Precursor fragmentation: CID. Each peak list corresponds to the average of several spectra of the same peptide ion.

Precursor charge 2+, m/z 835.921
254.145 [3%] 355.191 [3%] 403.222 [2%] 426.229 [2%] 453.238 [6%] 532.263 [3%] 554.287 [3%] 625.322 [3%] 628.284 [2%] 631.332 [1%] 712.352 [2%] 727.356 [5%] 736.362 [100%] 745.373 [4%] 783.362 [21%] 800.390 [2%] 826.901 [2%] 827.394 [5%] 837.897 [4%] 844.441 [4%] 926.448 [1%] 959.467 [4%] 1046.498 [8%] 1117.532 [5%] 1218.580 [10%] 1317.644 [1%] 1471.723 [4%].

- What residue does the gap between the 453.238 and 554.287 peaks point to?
  The two peaks differ by 101.049; this matches threonine (T), residue mass 101.048.

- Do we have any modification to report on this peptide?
  No, there is none to report.

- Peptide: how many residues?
  16 residues long.

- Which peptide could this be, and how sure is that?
    AQPGVTASDVNVEEVR, 99%

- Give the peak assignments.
  254.145 PGV internal, 355.191 PGVT internal, 403.222 y3, 426.229 PGVTA internal, 453.238 b5, 532.263 y4, 554.287 b6, 625.322 b7, 631.332 y5, 712.352 b8, 727.356 y6-H2O, 736.362 y14^2, 745.373 y6, 800.390 y15^2, 826.901 precursor-H2O^2, 844.441 y7, 926.448 b10, 959.467 y8, 1046.498 y9, 1117.532 y10, 1218.580 y11, 1317.644 y12, 1471.723 y14

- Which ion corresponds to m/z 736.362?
  What appears at m/z 736.362 is y14^2, namely the last 14 residues (PGVTASDVNVEEVR), charge 2+.

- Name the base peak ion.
  Peak at m/z 736.362, assigned y14^2: the last 14 residues (PGVTASDVNVEEVR), charge 2+.